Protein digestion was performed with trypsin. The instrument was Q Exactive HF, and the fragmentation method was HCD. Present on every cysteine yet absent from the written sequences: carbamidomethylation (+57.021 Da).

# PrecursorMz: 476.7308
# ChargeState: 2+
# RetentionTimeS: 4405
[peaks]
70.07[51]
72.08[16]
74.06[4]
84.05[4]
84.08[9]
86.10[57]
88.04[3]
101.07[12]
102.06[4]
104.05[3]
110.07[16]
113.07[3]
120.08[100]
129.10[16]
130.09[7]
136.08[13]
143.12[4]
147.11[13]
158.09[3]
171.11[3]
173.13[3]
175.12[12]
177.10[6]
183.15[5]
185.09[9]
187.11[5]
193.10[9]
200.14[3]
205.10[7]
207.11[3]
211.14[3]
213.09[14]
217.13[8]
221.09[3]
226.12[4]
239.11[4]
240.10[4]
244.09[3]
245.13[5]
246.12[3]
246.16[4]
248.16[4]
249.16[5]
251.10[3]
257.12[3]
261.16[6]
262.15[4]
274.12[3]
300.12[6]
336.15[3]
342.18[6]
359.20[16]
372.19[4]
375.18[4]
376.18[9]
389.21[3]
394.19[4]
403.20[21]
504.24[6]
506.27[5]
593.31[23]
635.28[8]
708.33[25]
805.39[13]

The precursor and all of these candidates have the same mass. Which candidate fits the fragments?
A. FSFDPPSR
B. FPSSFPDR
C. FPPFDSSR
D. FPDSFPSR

D, which is FPDSFPSR. Number of matched b and y ions: 5 for A, 5 for B, 7 for C and 9 for D.

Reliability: high
Labelled peaks: 70.07 immonium P, 88.04 immonium D, 120.08 immonium F, 158.09 y1-NH3, 175.12 y1, 185.09 internal-PS, 213.09 internal-PD, 217.13 a2, 245.13 b2, 262.15 y2, 300.12 internal-PDS, 342.18 y3-NH3, 359.20 y3, 394.19 y7-H2O++, 403.20 y7++, 506.27 y4, 593.31 y5, 708.33 y6, 805.39 y7